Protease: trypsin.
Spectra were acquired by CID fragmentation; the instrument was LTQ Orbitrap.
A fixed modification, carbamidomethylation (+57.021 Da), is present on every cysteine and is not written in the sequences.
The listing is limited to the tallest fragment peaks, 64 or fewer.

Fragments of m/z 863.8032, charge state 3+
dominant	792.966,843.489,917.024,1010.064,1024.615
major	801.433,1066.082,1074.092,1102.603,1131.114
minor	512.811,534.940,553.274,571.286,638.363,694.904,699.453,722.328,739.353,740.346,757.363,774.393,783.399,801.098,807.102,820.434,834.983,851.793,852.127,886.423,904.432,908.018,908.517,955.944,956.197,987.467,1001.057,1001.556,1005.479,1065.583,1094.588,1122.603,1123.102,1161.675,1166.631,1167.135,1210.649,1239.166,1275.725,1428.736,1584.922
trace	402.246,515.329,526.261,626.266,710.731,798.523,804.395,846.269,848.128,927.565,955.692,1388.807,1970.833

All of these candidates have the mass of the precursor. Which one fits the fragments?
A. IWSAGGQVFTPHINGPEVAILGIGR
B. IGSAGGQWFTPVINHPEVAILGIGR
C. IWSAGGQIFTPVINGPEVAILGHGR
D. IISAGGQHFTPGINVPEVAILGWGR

Answer: B

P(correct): 0.99
Peak annotations: 402.246 = y4+, 512.811 = y10++, 515.329 = y5+, 553.274 = b7-H2O+, 571.286 = b7+, 638.363 = y12++, 694.904 = y13++, 699.453 = y7+, 739.353 = b8-H2O+, 757.363 = b8+, 774.393 = b15-H2O++, 783.399 = b15++, 792.966 = y15++, 798.523 = y8+, 807.102 = y23+++, 834.983 = y16-NH3++, 843.489 = y16++, 886.423 = b9-H2O+, 904.432 = b9+, 908.018 = y17-H2O++, 908.517 = y17-NH3++, 917.024 = y17++, 927.565 = y9+, 987.467 = b10-H2O+, 1001.057 = y18-H2O++, 1001.556 = y18-NH3++, 1005.479 = b10+, 1010.064 = y18++, 1024.615 = y10+, 1065.583 = y19-NH3++, 1066.082 = y19-NH3++ 13C, 1074.092 = y19++, 1094.588 = b21++, 1102.603 = y20++, 1122.603 = y21-NH3++, 1123.102 = b22++, 1131.114 = y21++, 1161.675 = y11+, 1166.631 = y22++, 1167.135 = y22++ 13C, 1275.725 = y12+, 1388.807 = y13+, 1428.736 = b14+, 1584.922 = y15+